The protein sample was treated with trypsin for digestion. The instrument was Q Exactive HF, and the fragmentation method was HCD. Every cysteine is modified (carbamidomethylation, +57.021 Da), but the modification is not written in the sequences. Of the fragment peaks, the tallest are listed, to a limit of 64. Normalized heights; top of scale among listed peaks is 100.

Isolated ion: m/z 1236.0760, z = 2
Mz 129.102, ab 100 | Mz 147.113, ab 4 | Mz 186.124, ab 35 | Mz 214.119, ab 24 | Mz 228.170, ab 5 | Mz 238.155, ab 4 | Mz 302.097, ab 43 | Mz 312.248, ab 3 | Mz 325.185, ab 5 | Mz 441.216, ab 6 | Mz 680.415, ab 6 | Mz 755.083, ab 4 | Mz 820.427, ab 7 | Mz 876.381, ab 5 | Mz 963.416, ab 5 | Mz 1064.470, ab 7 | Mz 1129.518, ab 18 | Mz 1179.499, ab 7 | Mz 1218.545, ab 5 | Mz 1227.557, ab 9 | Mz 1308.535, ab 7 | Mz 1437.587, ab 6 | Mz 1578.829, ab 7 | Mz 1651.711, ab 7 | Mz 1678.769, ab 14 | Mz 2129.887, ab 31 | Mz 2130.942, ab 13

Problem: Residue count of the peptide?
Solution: It has 21 residues.

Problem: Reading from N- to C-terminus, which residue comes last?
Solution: Lysine, K.

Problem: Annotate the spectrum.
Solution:
- y_1, 147.113
- y_3, 441.216
- y_7, 876.381
- y_8, 963.416
- y_9, 1064.470
- y_10, 1179.499
- y_11, 1308.535
- y_12, 1437.587
- y_14, 1651.711
- y_19++, 1129.518
- b_2, 214.119
- b_7, 820.427
- y_1-H2O, 129.102
- b_3-NH3, 325.185
- a_2, 186.124
- p-NH3++, 1227.557

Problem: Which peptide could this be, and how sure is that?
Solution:
1) NVKPFSFTLEEDTSSYGQYMK 0.99

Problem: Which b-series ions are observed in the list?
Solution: b2 and b7.